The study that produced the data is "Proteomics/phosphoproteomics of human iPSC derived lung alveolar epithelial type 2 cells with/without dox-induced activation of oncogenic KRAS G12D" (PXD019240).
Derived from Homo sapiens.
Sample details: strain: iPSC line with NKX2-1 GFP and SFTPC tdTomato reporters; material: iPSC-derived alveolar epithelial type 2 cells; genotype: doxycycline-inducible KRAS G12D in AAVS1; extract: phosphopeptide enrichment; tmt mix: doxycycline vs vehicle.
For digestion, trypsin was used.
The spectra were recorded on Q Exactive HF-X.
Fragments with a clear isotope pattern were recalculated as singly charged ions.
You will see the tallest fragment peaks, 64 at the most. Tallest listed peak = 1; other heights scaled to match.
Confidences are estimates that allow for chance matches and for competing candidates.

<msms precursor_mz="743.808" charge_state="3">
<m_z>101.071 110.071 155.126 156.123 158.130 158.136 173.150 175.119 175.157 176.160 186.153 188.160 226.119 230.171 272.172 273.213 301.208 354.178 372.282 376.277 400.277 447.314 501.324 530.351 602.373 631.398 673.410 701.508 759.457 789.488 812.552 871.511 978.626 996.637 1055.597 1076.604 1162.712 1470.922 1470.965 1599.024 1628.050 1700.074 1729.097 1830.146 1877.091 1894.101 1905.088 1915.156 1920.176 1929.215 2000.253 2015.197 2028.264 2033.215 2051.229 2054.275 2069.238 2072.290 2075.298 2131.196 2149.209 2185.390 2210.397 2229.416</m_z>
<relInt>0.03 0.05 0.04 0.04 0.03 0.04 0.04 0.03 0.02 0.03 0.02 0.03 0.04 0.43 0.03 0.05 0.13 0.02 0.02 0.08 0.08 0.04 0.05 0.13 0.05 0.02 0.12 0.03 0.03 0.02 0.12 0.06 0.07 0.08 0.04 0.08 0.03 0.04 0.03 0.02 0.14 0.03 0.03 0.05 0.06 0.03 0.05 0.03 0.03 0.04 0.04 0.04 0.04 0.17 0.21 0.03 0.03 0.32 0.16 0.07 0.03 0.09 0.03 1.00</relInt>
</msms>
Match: (+229.16)-AVTTPGK(+229.16)K(+229.16)GATPGK(+229.16) (near certain, 99%)
Mods: a TMT 6/10/11-plex tag on the N-terminus, a TMT 6/10/11-plex tag on K7, a TMT 6/10/11-plex tag on K8 and a TMT 6/10/11-plex tag on K14
Formula: C89[13C]16H181N21[15N]4O26
Calculated monoisotopic mass: 2228.4028 Da
Intensity explained: 48%
Source protein: Nucleolin (NCL, P19338)
Residues whose order the peaks leave open: P5-K8, G9-A10, P12-G13
What each peak is: 2229.416 = parent, 230.171 = intact tag, 1628.050 = y10, 530.351 = y3, 301.208 = b1, 376.277 = y1, 400.277 = b2, 1830.146 = y12, 602.373 = b4, 501.324 = b3, 273.213 = a1, 1929.215 = y13, 1729.097 = y11, 1700.074 = b11, 759.457 = y6, 1470.965 = b8, 631.398 = y4, 1599.024 = b10, 372.282 = a2